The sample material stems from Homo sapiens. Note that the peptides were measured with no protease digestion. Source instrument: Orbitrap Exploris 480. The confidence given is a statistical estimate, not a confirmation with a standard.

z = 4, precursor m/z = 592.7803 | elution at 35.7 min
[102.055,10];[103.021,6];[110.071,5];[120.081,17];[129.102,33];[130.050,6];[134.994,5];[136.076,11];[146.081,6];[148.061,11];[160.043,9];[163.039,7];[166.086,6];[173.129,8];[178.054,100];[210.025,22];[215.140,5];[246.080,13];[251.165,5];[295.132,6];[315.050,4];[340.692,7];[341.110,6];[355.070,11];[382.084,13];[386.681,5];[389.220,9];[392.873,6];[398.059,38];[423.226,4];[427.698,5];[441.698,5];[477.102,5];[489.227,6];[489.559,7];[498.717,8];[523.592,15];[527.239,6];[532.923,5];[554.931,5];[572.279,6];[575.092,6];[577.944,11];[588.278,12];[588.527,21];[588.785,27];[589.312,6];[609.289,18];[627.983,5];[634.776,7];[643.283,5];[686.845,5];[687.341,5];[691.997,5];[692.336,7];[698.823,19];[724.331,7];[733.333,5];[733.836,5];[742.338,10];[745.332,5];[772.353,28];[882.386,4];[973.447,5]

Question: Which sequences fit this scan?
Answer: [Gln->pyro-Glu]-QGGDFTRHNGTGGKSIYGEKFE
Chance of being right: 99%

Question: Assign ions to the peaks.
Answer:
  772.353 y6
  588.527 p-NH3^4
  698.823 b14^2
  609.289 y5
  120.081 Imm-F
  588.278 p-H2O^4
  136.076 Imm-Y
  148.061 y1
  742.338 b15^2
  102.055 Imm-E
  498.717 b9^2
  634.776 b13^2
  692.336 b20^3 iso1
  130.050 y1-H2O
  295.132 y2
  341.110 b4
  733.836 b15-H2O^2 iso1
  973.447 b19^2
  110.071 Imm-H
  733.333 b15-H2O^2
  687.341 y13^2 iso1
  686.845 y13^2
  532.923 b16^3
  691.997 b20^3
  386.681 y6^2
  745.332 b7
  441.698 b8^2
  423.226 y3
  882.386 b8

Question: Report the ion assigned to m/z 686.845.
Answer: Ion: y13^2. m/z: 686.845. Corresponds to the last 13 residues (GTGGKSIYGEKFE), charge 2+.

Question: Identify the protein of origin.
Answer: Peptidyl-prolyl cis-trans isomerase A (PPIA, P62937), residues 63 to 84.

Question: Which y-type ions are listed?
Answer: y1, y2, y3, y5, y6 and y13.

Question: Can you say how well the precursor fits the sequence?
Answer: Expected m/z 592.7793; deviation +1.7 ppm.